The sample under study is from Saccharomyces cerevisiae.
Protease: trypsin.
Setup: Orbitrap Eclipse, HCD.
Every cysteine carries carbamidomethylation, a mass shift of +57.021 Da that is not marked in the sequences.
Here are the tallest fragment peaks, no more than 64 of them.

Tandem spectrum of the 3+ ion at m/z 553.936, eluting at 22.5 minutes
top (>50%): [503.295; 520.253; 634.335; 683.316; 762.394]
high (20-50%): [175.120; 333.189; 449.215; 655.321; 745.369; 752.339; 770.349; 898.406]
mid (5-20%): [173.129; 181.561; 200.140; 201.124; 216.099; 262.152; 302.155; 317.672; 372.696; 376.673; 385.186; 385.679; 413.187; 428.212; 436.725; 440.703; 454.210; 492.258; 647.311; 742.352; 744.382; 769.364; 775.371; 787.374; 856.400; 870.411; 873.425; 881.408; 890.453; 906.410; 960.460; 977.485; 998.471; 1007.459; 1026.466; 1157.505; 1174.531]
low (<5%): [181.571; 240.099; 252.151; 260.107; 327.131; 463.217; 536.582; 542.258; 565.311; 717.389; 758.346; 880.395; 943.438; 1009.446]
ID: RYEAYSQQMK(ac)ASR
Match confidence: 0.99
Elemental formula: C70H110N22O23S
Bond coverage: 10 of 12
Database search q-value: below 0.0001
Residues whose order the peaks leave open: R1-E3
Fragment assignments:
m/z 175.120: y1
m/z 216.099: int. SQ
m/z 252.151: y4²⁺
m/z 260.107: int. QM
m/z 262.152: y2
m/z 302.155: int. MK(ac)
m/z 317.672: y5²⁺
m/z 333.189: y3
m/z 372.696: y6-H2O²⁺
m/z 376.673: b6-H2O²⁺
m/z 385.679: b6²⁺
m/z 436.725: y7-H2O²⁺
m/z 440.703: b7-H2O²⁺
m/z 449.215: b3
m/z 492.258: a4
m/z 503.295: y4
m/z 520.253: b4
m/z 634.335: y5
m/z 655.321: a5
m/z 683.316: b5
m/z 742.352: a6
m/z 744.382: y6-H2O
m/z 745.369: y6-NH3
m/z 762.394: y6
m/z 770.349: b6
m/z 870.411: a7
m/z 873.425: y7-NH3
m/z 880.395: b7-H2O
m/z 890.453: y7
m/z 898.406: b7
m/z 960.460: y8-NH3
m/z 977.485: y8
m/z 998.471: a8
m/z 1009.446: b8-NH3
m/z 1026.466: b8
m/z 1157.505: b9